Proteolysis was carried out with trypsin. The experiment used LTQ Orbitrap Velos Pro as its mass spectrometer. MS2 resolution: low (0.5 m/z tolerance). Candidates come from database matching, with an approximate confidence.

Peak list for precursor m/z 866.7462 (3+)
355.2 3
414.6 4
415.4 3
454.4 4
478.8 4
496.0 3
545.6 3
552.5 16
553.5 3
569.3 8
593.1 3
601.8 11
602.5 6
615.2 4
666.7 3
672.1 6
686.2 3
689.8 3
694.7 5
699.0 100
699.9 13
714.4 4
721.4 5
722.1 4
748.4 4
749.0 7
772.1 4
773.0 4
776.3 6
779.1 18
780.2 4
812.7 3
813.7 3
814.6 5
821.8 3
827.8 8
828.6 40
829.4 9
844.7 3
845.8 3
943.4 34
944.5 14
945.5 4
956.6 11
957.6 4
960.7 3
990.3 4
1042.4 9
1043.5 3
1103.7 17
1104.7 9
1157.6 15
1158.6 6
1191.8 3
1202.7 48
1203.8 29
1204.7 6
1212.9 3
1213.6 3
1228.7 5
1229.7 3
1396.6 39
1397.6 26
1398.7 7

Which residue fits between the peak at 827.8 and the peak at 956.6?
Peak-to-peak difference 128.8; matches glutamate (E), residue mass 129.0.

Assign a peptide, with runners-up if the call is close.
SREIEVLEFVPAADVDPM(ox)M(ox)FDR
Confidence: 0.99
Other possibilities: -

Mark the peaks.
699.0 y12++, 1202.7 b10, 828.6 b15++ or y6, 1396.6 y12, 943.4 y7, 1203.8 b10 isotope, 1397.6 y12 isotope, 779.1 b14++, 1103.7 b9, 552.5 b9++, 1157.6 y9, 944.5 y7 isotope, 601.8 b10++, 956.6 b8, 1042.4 y8, 1104.7 b9 isotope, 827.8 b7, 1158.6 y9 isotope, 1228.7 y10, 721.4 b13++, 957.6 b8 isotope, 748.4 y13++, 1043.5 y8 isotope, 355.2 b3-H2O, 1229.7 y10 isotope, 1212.9 b21++, 686.2 b12++

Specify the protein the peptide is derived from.
Non-homologous end joining protein Ku (mku, P9WKD9), residues 87 to 108.

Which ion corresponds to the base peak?
m/z 699.0 is y12++: the last 12 residues (PAADVDPMMFDR), charge 2+.